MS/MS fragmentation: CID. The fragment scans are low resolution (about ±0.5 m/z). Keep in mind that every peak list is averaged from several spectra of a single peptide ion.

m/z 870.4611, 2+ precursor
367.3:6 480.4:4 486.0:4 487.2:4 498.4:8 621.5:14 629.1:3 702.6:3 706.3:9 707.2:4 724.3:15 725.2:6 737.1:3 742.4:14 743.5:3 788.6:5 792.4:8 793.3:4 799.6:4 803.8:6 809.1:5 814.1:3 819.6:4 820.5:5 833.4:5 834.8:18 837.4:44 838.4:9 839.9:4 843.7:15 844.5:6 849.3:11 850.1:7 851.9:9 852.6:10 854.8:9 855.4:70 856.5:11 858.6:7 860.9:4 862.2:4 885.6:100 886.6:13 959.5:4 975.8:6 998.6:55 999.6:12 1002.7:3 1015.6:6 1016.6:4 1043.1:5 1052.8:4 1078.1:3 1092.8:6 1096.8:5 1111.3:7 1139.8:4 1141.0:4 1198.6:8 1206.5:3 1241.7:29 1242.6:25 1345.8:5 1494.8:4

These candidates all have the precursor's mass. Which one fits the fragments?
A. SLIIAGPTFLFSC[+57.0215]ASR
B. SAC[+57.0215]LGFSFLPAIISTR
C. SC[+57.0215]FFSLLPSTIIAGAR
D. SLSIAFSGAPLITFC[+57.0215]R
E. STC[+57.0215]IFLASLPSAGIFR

C, namely SC[+57.0215]FFSLLPSTIIAGAR.

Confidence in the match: 99%
Labelled peaks: 367.3 (a3); 487.2 (y5); 629.1 (b5); 724.3 (b6-H2O); 725.2 (b6-H2O 13C); 742.4 (b6); 743.5 (b6 13C); 788.6 (y8); 837.4 (b7-H2O); 838.4 (b7-H2O 13C); 855.4 (b7); 856.5 (b7 13C); 885.6 (y9); 886.6 (y9 13C); 998.6 (y10); 999.6 (y10 13C); 1198.6 (y12); 1345.8 (y13); 1494.8 (b14)